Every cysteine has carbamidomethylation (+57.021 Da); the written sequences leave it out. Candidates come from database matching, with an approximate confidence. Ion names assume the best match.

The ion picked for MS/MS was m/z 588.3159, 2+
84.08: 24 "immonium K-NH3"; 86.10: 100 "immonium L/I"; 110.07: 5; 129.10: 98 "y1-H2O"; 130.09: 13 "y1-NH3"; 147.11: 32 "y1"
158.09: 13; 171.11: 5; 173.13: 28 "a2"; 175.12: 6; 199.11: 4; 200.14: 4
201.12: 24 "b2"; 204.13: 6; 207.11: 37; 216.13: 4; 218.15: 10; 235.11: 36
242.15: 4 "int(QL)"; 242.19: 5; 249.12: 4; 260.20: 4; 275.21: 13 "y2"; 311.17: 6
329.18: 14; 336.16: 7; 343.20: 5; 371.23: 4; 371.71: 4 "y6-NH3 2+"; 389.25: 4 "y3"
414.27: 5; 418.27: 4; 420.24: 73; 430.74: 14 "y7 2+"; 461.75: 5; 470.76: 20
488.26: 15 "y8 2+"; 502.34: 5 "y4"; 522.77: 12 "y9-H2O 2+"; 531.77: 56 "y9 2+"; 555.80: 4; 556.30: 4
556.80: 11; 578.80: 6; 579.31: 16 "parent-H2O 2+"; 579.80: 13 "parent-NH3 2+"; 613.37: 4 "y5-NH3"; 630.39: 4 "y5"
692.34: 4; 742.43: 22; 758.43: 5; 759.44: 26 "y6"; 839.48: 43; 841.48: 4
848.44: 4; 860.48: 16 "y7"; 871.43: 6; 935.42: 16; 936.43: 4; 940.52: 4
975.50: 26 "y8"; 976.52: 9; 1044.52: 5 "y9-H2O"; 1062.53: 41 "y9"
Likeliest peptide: ISDTEQLNKK
Confidence: 99%
Alternatives: -
Formula: C49H86N14O19 | Error: -1.8 ppm | Share of listed intensity explained: 58% | Backbone bonds with an ion: 9 of 9 | Measured neutral mass: 1174.617 Da

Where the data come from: Protease: trypsin.